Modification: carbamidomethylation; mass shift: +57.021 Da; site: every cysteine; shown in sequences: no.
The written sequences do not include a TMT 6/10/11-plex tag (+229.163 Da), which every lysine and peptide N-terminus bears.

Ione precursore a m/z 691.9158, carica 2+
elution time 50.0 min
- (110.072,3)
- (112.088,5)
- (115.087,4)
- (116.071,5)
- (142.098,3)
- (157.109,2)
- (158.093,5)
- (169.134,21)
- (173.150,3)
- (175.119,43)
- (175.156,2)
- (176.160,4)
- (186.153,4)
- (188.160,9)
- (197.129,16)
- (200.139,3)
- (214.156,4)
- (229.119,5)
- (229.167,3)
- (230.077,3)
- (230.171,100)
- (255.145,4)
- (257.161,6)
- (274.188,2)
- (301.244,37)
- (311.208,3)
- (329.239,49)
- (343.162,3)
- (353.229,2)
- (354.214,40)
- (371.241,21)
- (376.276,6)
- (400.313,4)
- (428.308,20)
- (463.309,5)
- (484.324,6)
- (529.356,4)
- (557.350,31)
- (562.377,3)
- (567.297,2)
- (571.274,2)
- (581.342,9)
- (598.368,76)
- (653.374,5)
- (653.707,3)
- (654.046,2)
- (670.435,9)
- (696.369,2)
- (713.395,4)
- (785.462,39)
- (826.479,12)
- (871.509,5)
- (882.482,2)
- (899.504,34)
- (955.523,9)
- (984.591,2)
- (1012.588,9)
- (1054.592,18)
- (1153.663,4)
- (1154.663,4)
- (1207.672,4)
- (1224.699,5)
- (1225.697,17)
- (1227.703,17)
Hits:
#1 VVELDNIPVR | 99%
Mods: only the fixed ones
Calculated monoisotopic mass: 1381.8132 Da
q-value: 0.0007
Organism: Mus musculus
Identified fragments:
230.171 → tag ion
598.368 → y5+
329.239 → b1+
175.119 → y1+
354.214 → y3-NH3+
785.462 → b5+
301.244 → a1+
899.504 → b6+
557.350 → b3+
169.134 → internal PV-CO
371.241 → y3+
428.308 → b2+
1054.592 → y9+
197.129 → internal PV
826.479 → y7+
670.435 → b4+
581.342 → y5-NH3+
1012.588 → b7+
955.523 → y8+
484.324 → y4+
257.161 → y2-NH3+
158.093 → y1-NH3+
871.509 → a6+
229.119 → internal VE
112.088 → R-NH3 immonium
713.395 → y6+
400.313 → a2+
529.356 → a3+
343.162 → internal LDN
230.077 → internal DN
984.591 → a7+
353.229 → y3-H2O+
882.482 → b6-NH3+
157.109 → y1-H2O+
696.369 → y6-NH3+
274.188 → y2+

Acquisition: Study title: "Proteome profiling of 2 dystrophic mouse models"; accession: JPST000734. The specimen is from Mus musculus. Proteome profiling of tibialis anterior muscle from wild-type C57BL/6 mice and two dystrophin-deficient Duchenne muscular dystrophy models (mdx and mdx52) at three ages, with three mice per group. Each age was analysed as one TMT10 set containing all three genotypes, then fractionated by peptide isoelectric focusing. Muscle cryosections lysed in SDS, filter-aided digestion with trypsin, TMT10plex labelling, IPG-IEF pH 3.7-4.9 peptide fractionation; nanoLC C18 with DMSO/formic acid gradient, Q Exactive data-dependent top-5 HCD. Conditions of this sample: strain: C57BL/6 background; material: tibialis anterior muscle; health: mixed: healthy and Duchenne muscular dystrophy models; time: 16 weeks of age; multiplexed genotypes: wild type, mdx, mdx52 (3 mice each); fraction: IEF fraction 41. The protease here was trypsin. The fragmentation method was HCD, and the measurements were made on Q Exactive.